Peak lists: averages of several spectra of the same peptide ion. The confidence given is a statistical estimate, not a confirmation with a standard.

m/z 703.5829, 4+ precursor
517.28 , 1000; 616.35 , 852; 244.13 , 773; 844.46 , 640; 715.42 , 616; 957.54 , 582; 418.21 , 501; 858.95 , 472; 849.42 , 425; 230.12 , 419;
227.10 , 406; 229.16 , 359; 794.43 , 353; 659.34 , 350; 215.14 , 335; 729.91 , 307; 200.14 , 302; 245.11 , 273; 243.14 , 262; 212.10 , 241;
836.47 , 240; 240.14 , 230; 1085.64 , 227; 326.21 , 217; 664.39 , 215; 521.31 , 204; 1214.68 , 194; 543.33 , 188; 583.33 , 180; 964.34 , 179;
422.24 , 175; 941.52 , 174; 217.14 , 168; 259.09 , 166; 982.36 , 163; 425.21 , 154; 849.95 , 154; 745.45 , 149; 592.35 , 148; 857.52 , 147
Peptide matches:
1) EC[Glutathione]TLETLEEMLEKLEVVVNER (99%)
Mods: glutathionylation on C2; Monoisotopic mass: 2810.3024 Da; Explained intensity: 56%; Backbone bonds with an ion: 13 of 20; Source protein: DNA-binding protein H-NS (hns, P0ACF8); Order taken from the database: E1-T6, N19-R21
Explained peaks: y3 = 418.21, y4 = 517.28, y5 = 616.35, y6 = 715.42, y7 = 844.46, y8 = 957.54, y9 = 1085.64, y9²⁺ = 543.33, y10 = 1214.68, y11²⁺ = 664.39, y12²⁺ = 729.91, y13²⁺ = 794.43, y14²⁺ = 858.95, b6 = 982.36, y14-H2O²⁺ = 849.95, b6-H2O = 964.34, int(TL) = 215.14, int(LE) = 243.14, int(EE) = 259.09

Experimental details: Species: Escherichia coli. Ion dissociation was performed by HCD.